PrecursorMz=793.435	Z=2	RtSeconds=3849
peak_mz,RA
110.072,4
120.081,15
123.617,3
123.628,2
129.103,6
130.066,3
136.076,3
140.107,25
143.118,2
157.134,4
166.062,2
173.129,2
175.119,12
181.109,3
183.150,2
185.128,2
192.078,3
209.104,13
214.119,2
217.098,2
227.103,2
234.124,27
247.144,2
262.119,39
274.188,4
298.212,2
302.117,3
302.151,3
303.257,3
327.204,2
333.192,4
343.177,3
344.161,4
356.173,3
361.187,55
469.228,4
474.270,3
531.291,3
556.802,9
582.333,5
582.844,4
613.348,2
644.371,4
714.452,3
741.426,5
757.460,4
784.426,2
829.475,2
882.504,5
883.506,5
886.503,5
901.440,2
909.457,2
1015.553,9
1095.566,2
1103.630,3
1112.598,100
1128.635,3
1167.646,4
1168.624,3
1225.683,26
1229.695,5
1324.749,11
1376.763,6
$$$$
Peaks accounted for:
120.081 immonium F
175.119 y1
227.103 int(PE)
234.124 a2
247.144 int(FV)
262.119 b2
274.188 y2
333.192 a3
343.177 b3-18
344.161 b3-17
361.187 b3
469.228 int(LPEE)
474.270 b4
531.291 y4
556.802 y9(2+)
613.348 y10(2+)
644.371 y5
757.460 y6
784.426 parent-18(2+)
886.503 y7
1015.553 y8
1095.566 y9-17
1112.598 y9
1225.683 y10
1324.749 y11
Best hit: NFVLPEEIIQEVR
Est. probability: 0.99
Modified residues: none
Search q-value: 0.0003
Taxon: Homo sapiens

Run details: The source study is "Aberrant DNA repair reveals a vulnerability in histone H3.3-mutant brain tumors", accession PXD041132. In terms of species, the sample is from Homo sapiens. Conditions of this sample: strain: U2OS; material: cells (histone gel bands from total extract). The protease here was trypsin. Instrument: Q Exactive HF (fragmentation by HCD).